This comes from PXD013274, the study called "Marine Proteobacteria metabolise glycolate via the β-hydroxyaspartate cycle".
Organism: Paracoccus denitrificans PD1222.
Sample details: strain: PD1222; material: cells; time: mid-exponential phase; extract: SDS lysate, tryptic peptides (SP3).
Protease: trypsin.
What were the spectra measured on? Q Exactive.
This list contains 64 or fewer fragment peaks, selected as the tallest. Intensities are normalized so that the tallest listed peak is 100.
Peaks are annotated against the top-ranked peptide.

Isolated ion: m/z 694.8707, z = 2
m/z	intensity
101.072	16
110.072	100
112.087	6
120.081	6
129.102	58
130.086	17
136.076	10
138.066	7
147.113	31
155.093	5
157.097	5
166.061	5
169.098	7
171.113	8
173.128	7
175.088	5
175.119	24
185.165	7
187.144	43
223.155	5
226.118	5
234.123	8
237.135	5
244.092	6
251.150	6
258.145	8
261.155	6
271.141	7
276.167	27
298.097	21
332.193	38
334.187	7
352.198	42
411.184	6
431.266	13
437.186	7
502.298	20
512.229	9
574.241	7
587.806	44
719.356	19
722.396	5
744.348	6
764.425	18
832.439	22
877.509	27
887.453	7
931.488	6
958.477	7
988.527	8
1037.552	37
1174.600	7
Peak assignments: y1 at 147.11, y3 at 332.19, y4 at 431.27, y5 at 502.30, y7 at 764.43, y8 at 877.51, y9 at 1037.55, y10 at 1174.60, y10++ at 587.81, b3 at 352.20, b4 at 512.23, b7 at 887.45, b8 at 958.48, y1-H2O at 129.10, y1-NH3 at 130.09, y2-NH3 at 258.15, b3-H2O at 334.19, a2 at 187.14, VG internal at 157.10, VA internal at 171.11, LH-CO internal at 223.16, LH internal at 251.15, HC(cam) internal at 298.10, LHC(cam) internal at 411.18, C(cam)IY internal at 437.19, HC(cam)IY internal at 574.24, Q immonium at 101.07, H immonium at 110.07, Y immonium at 136.08
Suggested sequence: TLHC(cam)IYVAVGQK, firm
Mods: carbamidomethylation on C4
Formula: C62H101N17O17S
Calculated mass: 1387.7282 Da
Explained intensity: 75%
Backbone bonds with an ion: 8 of 11
Protein match: ATP synthase subunit alpha (atpA, A1B8N8)
Taxon: Paracoccus denitrificans
Precursor neutral mass: 1387.727 Da
Residues whose order the peaks leave open: T1-L2, Y6-V7, G10-Q11